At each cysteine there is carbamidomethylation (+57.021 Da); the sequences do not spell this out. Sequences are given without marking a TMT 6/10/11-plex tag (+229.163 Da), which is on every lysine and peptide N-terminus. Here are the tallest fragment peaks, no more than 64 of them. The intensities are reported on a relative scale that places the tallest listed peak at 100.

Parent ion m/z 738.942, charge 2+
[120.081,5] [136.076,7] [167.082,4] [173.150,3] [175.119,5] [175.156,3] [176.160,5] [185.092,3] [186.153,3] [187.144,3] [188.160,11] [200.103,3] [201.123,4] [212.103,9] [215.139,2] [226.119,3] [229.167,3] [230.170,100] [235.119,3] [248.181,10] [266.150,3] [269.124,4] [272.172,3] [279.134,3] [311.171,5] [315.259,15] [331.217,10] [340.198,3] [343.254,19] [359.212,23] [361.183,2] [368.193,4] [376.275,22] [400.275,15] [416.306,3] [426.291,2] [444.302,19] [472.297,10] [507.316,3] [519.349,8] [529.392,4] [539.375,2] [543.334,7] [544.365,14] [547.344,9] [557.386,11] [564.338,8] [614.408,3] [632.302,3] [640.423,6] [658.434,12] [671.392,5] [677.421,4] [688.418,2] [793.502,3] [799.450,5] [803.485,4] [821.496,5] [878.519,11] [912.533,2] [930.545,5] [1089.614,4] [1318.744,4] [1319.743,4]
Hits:
  EIAQQLGMK picked at isotope +1 (confidence 0.85)
  IGFPSTTPAK (confidence 0.10)
Modified residues: only the fixed ones
Theoretical neutral mass: 1474.8583 Da
Cleavages seen: 8 of 8
Precursor neutral mass: 1475.869 Da (M+1 peak)
Peak annotations, taking the likeliest candidate: whole tag 230.170; a1 331.217; b1 359.212; y1 376.275; a2 444.302; b2 472.297; y2 507.316; b3 543.334; y3 564.338; b4 671.392; y4 677.421; b5 799.450; b6 912.533

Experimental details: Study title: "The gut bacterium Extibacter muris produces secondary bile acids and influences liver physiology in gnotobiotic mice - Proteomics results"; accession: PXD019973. In terms of species, the sample is from Mus musculus. Enzyme used for proteolysis: trypsin. Instrument = Q Exactive HF.